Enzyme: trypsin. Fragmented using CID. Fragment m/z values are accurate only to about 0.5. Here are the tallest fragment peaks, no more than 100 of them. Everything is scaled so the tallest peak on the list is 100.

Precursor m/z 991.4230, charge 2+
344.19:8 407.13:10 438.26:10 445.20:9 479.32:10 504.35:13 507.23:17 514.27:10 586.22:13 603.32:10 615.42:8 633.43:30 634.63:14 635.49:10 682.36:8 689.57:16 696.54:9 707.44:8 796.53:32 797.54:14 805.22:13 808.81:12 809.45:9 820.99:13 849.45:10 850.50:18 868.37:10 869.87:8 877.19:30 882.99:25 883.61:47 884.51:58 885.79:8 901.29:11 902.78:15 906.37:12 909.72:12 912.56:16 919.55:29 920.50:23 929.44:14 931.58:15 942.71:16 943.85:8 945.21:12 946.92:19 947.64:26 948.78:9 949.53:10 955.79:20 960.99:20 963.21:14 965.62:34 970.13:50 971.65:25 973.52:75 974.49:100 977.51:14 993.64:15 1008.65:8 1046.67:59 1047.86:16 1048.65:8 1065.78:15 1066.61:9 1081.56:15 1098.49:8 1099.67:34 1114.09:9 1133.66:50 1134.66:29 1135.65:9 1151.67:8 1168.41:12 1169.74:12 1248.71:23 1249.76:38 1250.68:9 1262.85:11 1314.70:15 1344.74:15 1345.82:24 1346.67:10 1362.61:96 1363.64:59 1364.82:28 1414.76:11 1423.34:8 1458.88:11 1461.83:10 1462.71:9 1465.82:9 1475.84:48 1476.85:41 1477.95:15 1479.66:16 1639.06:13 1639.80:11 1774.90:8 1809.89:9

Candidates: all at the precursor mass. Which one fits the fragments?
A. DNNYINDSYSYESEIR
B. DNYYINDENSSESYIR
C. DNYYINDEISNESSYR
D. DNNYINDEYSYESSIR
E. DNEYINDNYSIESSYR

Result: A, DNNYINDSYSYESEIR.

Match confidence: very strong, 99%
Identified fragments: 344.19 [b3+] | 479.32 [a4+] | 504.35 [y4+] | 507.23 [b4+] | 603.32 [b5-NH3+] | 615.42 [y5-H2O+] | 633.43 [y5+] | 796.53 [y6+] | 797.54 [y6+ isotope] | 849.45 [b7+] | 877.19 [y14++] | 883.61 [y7+] | 919.55 [b8-NH3+] | 1046.67 [y8+] | 1047.86 [y8+ isotope] | 1081.56 [b9-H2O+] | 1099.67 [b9+] | 1133.66 [y9+] | 1134.66 [y9+ isotope] | 1248.71 [y10+] | 1344.74 [y11-H2O+] | 1362.61 [y11+] | 1363.64 [y11+ isotope] | 1475.84 [y12+] | 1476.85 [y12+ isotope] | 1639.06 [y13+]